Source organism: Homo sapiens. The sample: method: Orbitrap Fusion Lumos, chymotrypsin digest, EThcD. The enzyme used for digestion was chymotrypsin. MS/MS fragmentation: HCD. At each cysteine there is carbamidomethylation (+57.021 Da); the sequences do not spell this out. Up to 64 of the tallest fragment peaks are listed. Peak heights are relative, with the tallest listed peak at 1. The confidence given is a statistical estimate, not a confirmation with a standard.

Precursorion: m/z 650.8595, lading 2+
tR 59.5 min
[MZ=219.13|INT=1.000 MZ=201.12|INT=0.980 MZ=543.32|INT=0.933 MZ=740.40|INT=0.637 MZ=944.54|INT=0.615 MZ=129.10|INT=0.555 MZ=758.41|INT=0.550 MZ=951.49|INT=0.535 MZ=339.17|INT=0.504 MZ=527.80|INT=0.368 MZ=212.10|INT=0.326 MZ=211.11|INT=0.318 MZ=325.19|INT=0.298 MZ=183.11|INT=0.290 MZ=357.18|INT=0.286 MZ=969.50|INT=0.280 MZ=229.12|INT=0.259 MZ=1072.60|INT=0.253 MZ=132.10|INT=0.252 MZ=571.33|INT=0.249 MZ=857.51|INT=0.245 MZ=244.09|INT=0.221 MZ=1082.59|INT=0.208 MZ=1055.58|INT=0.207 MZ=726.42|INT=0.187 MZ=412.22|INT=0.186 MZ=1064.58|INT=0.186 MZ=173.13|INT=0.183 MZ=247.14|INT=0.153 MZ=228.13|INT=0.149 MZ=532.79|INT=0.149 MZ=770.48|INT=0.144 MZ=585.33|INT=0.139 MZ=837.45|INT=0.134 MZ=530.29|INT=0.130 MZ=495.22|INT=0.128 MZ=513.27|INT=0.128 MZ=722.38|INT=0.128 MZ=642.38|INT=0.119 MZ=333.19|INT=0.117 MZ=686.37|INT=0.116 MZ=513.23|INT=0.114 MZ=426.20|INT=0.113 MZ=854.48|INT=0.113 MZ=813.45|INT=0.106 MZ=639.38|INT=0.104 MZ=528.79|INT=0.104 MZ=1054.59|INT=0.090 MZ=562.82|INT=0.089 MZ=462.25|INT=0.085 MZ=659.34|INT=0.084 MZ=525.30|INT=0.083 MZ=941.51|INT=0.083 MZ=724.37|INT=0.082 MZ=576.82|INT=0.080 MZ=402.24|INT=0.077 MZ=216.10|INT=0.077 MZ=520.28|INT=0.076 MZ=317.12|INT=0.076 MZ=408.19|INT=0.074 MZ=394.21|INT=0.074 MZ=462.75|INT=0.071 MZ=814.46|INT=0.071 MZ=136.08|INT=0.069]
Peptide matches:
1. EVQSSKVPNLSL - 0.99
PTMs: none | Chemical formula: C56H97N15O20 | Calculated monoisotopic mass: 1299.7034 Da | Bond coverage: 9 of 11 | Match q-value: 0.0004 | Protein: Protocadherin Fat 4 (FAT4, Q6V0I7) | Location: 408-419 | Protein's organism: Homo sapiens | Neutral mass: 1299.704 Da
Labelled peaks: 132.10 [y1]; 201.12 [a2]; 211.11 [b2-H2O]; 212.10 [internal-PN]; 216.10 [internal-QS]; 219.13 [y2]; 228.13 [internal-VQ]; 229.12 [b2]; 325.19 [internal-PNL]; 339.17 [b3-H2O]; 357.18 [b3]; 402.24 [internal-SSKV]; 412.22 [internal-PNLS]; 426.20 [b4-H2O]; 513.23 [b5-H2O]; 525.30 [y5-H2O]; 527.80 [y10-H2O^2+]; 532.79 [b10-H2O^2+]; 543.32 [y5]; 642.38 [y6]; 659.34 [b6]; 740.40 [b7-H2O]; 758.41 [b7]; 770.48 [y7]; 837.45 [b8-H2O]; 857.51 [y8]; 941.51 [a9]; 944.54 [y9]; 951.49 [b9-H2O]; 969.50 [b9]; 1054.59 [y10-H2O]; 1055.58 [y10-NH3]; 1064.58 [b10-H2O]; 1072.60 [y10]; 1082.59 [b10]